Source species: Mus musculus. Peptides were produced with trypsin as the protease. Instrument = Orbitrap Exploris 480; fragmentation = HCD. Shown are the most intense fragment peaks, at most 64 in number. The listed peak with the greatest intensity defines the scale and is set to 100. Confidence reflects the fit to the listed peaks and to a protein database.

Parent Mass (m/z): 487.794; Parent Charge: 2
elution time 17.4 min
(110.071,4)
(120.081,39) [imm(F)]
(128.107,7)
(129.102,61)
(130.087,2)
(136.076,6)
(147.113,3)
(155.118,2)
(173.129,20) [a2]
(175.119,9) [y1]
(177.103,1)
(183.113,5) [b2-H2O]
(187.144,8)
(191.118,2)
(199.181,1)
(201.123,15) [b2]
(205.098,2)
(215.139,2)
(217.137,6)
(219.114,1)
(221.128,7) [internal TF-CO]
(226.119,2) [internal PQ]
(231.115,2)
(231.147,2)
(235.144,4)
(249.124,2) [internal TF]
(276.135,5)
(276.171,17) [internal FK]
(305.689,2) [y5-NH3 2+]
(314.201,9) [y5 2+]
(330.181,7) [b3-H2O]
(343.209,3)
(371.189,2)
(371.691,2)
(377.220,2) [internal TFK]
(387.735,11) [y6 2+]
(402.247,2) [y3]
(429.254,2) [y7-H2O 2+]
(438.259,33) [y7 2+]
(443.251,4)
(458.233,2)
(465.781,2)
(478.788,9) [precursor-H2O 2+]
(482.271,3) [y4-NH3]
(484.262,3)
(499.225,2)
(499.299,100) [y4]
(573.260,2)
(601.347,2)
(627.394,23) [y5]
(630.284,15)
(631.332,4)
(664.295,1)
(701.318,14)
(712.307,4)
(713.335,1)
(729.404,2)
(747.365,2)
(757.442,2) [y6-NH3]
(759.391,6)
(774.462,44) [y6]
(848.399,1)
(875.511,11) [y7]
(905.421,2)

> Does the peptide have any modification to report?
No modifications to list.

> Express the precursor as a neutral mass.
973.573 Da, i.e. (m/z − 1.00728) × 2.

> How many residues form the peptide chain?
8 residues in total.

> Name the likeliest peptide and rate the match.
VTFKPQVR (99%)

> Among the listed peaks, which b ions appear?
b2.